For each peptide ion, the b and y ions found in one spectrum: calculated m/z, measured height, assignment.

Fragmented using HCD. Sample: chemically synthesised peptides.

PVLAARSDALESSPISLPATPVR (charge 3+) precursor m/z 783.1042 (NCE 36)
-----
175.119 = 70 "y_1"
186.124 = 20 "y_3²⁺"
197.128 = 220 "b_2"
310.213 = 70 "b_3"
320.692 = 60 "y_6²⁺"
371.240 = 70 "y_3"
381.250 = 30 "b_4"
405.727 = 30 "b_8²⁺"
441.246 = 70 "b_9²⁺"
472.288 = 50 "y_4"
497.788 = 40 "b_10²⁺"
525.819 = 30 "y_10²⁺"
543.325 = 60 "y_5"
562.309 = 100 "b_11²⁺"
605.825 = 20 "b_12²⁺"
608.388 = 30 "b_6"
640.378 = 1000 "y_6"
753.462 = 150 "y_7"
810.447 = 110 "b_8"
840.494 = 470 "y_8"
881.484 = 160 "b_9"
953.578 = 110 "y_9"
994.568 = 130 "b_10"
1019.550 = 20 "y_20²⁺"
1050.631 = 400 "y_10"
1076.092 = 80 "y_21²⁺"
1123.611 = 160 "b_11"
1125.626 = 50 "y_22²⁺"
1137.663 = 50 "y_11"
1210.643 = 40 "b_12"
1224.695 = 70 "y_12"
1297.675 = 150 "b_13"
-----

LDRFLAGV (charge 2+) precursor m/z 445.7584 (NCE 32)
-----
118.086 = 720 "y_1"
175.108 = 1000 "y_2"
229.118 = 10 "b_2"
246.145 = 100 "y_3"
385.219 = 300 "b_3"
532.288 = 310 "b_4"
645.372 = 700 "b_5"
662.398 = 140 "y_6"
716.409 = 850 "b_6"
773.430 = 840 "b_7"
777.425 = 320 "y_7"
-----

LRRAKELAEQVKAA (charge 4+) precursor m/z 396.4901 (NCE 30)
-----
161.092 = 110 "y_2"
194.631 = 10 "y_4²⁺"
213.650 = 30 "b_3²⁺"
252.161 = 30 "b_6³⁺"
289.187 = 600 "y_3"
289.856 = 70 "b_7³⁺"
313.216 = 100 "b_5²⁺"
313.535 = 80 "b_8³⁺"
356.549 = 150 "b_9³⁺"
377.738 = 450 "b_6²⁺"
388.255 = 380 "y_4"
434.280 = 450 "b_7²⁺"
469.798 = 1000 "b_8²⁺"
498.635 = 70 "b_13³⁺"
516.314 = 140 "y_5"
534.320 = 990 "b_9²⁺"
598.349 = 340 "b_10²⁺"
645.357 = 50 "y_6"
647.883 = 80 "b_11²⁺"
-----

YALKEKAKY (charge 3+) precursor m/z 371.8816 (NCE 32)
-----
182.081 = 510 "y_1"
235.108 = 190 "b_2"
255.158 = 10 "y_4²⁺"
310.176 = 210 "y_2"
348.192 = 10 "b_3"
367.216 = 30 "b_6²⁺"
381.213 = 220 "y_3"
383.727 = 580 "y_6²⁺"
440.269 = 660 "y_7²⁺"
466.782 = 70 "b_8²⁺"
475.787 = 1000 "y_8²⁺"
476.287 = 450 "b_4"
509.308 = 180 "y_4"
638.351 = 440 "y_5"
766.446 = 460 "y_6"
879.530 = 20 "y_7"
-----

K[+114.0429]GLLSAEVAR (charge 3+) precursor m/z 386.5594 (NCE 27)
-----
173.116 = 30 "y_3²⁺"
175.119 = 250 "y_1"
246.156 = 390 "y_2"
273.156 = 40 "y_5²⁺"
300.167 = 140 "b_2"
307.187 = 10 "b_5²⁺"
316.672 = 20 "y_6²⁺"
345.224 = 830 "y_3"
413.251 = 840 "b_3"
474.267 = 1000 "y_4"
526.335 = 300 "b_4"
545.304 = 540 "y_5"
613.367 = 200 "b_5"
632.336 = 810 "y_6"
684.404 = 190 "b_6"
745.420 = 70 "y_7"
813.446 = 80 "b_7"
-----

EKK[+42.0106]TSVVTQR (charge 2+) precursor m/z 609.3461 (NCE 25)
-----
175.119 = 90 "y_1"
258.145 = 120 "b_2"
303.178 = 60 "y_2"
404.225 = 340 "y_3"
428.250 = 530 "b_3"
480.777 = 160 "y_8²⁺"
503.294 = 330 "y_4"
529.298 = 110 "b_4"
544.825 = 300 "y_9²⁺"
602.362 = 190 "y_5"
616.330 = 40 "b_5"
689.394 = 500 "y_6"
715.398 = 50 "b_6"
790.442 = 1000 "y_7"
814.467 = 70 "b_7"
915.515 = 10 "b_8"
960.547 = 770 "y_8"
-----

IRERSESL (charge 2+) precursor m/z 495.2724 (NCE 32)
-----
132.102 = 36 "y_1"
219.134 = 71 "y_2"
386.209 = 107 "b_6²⁺"
429.725 = 71 "b_7²⁺"
438.730 = 1000 "y_7²⁺"
720.352 = 36 "y_6"
-----

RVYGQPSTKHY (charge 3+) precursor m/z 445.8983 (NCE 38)
-----
182.081 = 100 "y_1"
238.634 = 20 "b_4²⁺"
256.177 = 330 "b_2"
319.140 = 900 "y_2"
366.687 = 90 "y_6²⁺"
419.240 = 410 "b_3"
447.235 = 80 "y_3"
459.227 = 40 "y_8²⁺"
476.262 = 1000 "b_4"
548.283 = 80 "y_4"
604.320 = 420 "b_5"
635.315 = 220 "y_5"
732.367 = 180 "y_6"
889.453 = 30 "b_8"
1017.548 = 20 "b_9"
-----

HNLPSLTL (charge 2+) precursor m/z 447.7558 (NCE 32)
-----
132.102 = 590 "y_1"
233.150 = 570 "y_2"
252.109 = 1000 "b_2"
365.193 = 780 "b_3"
382.208 = 90 "b_7²⁺"
549.278 = 570 "b_5"
643.403 = 60 "y_6"
662.362 = 310 "b_6"
763.410 = 60 "b_7"
-----

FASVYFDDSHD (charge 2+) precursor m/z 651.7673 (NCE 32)
-----
134.045 = 40 "y_1"
219.113 = 680 "b_2"
271.104 = 460 "y_2"
306.145 = 420 "b_3"
358.136 = 310 "y_3"
405.213 = 20 "b_4"
449.664 = 60 "y_7²⁺"
473.163 = 200 "y_4"
588.190 = 360 "y_5"
735.258 = 590 "y_6"
898.321 = 1000 "y_7"
997.390 = 170 "y_8"
1084.422 = 420 "y_9"
1155.459 = 90 "y_10"
-----

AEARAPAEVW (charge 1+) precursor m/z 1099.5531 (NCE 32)
-----
201.087 = 70 "b_2"
428.225 = 320 "b_4"
499.262 = 170 "b_5"
596.315 = 50 "b_6"
601.298 = 170 "y_5"
672.335 = 70 "y_6"
796.395 = 420 "b_8"
895.463 = 160 "b_9"
899.473 = 1000 "y_8"
-----

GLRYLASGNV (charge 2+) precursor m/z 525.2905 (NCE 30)
-----
118.086 = 273 "y_1"
171.113 = 45 "b_2"
232.129 = 288 "y_2"
289.151 = 106 "y_3"
327.214 = 167 "b_3"
337.703 = 30 "b_6²⁺"
376.183 = 91 "y_4"
381.219 = 91 "b_7²⁺"
409.730 = 76 "b_8²⁺"
447.220 = 76 "y_5"
466.751 = 91 "b_9²⁺"
490.277 = 91 "b_4"
603.361 = 545 "b_5"
674.398 = 1000 "b_6"
761.430 = 500 "b_7"
818.452 = 833 "b_8"
879.468 = 45 "y_8"
932.495 = 712 "b_9"
-----